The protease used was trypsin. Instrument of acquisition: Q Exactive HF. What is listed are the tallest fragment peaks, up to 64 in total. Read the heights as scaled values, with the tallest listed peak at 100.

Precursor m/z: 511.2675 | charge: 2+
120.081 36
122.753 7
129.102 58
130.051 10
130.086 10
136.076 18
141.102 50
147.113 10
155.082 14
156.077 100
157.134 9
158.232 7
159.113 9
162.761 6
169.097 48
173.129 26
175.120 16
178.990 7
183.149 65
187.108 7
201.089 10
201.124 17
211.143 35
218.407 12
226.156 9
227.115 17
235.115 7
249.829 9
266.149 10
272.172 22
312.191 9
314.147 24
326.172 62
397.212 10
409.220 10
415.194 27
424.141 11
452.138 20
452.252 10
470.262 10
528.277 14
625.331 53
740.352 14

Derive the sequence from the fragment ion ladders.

Neutral precursor mass: 1020.520 Da, from m/z 511.2675 at charge 2+.

The y series is read from the C-terminus and starts from water plus a proton (19.018):
y1 156.077: +137.059 = H
y2 227.115: +71.038 = A
y3 314.147: +87.032 = S
y4 415.194: +101.047 = T
y5 528.277: +113.083 = L/I
y6 625.331: +97.054 = P
y7 740.352: +115.021 = D
Subtracting the last y ion from MH+: 281.18 = residues not identified by this step

The b ladder begins at 1.007 (a proton) and is read from the N-terminus:
b2 169.097: +168.090 = a mass that would fit A + P
b4 397.212: +228.115 = a mass that would fit D + L/I, or E + V

Joining the ladders at b 169.097 and y 740.352: 113.09 = L/I

Combined: [gap 168.090]LDPLTSAH. These steps give only the mass of each gap. L stands for leucine or isoleucine, which have the same mass.

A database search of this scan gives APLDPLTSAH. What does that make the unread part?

168.090 = AP (calculated 168.090)
Peptide mass: 1020.524 Da (calculated).

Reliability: very strong
Identified fragments: 156.077 is y1 | 227.115 is y2 | 314.147 is y3 | 415.194 is y4 | 528.277 is y5 | 625.331 is y6 | 740.352 is y7 | 169.097 is b2 | 397.212 is b4 | 141.102 is a2 | 312.191 is internal PLT | 326.172 is internal PLD | 470.262 is internal PLTSA